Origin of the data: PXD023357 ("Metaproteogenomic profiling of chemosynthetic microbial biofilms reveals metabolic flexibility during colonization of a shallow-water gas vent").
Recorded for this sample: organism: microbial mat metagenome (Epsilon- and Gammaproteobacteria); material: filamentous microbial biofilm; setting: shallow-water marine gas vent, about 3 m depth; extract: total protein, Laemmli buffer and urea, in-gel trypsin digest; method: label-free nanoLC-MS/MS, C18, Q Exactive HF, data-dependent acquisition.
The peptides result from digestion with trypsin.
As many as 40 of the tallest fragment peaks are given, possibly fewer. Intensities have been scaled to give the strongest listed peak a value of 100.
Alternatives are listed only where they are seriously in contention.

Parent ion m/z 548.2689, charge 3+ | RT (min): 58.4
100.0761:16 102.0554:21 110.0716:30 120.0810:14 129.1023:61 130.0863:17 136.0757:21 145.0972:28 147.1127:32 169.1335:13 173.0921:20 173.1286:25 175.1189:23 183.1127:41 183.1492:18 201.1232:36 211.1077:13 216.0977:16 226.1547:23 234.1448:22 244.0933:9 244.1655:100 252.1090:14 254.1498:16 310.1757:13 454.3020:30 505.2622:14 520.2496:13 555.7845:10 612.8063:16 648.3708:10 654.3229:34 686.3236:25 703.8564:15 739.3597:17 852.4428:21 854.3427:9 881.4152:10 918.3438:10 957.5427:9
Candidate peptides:
  ATVM(+15.99)GGHGDTM(+15.99)VPLPK, 0.90
Molecular formula: C69H115N19O23S2; Precursor mass error: -0.4 ppm; Observed mass: 1641.785 Da
Peak labels: immonium H at 110.0716, y1-H2O at 129.1023, y1-NH3 at 130.0863, a2 at 145.0972, y1 at 147.1127, b2 at 173.0921, y2-H2O at 226.1547, y2 at 244.1655, internal GGH at 252.1090, b3-H2O at 254.1498, y4 at 454.3020, y10++ at 555.7845, y12++ at 612.8063, y13-CH4SO++ at 654.3229, y13++ at 686.3236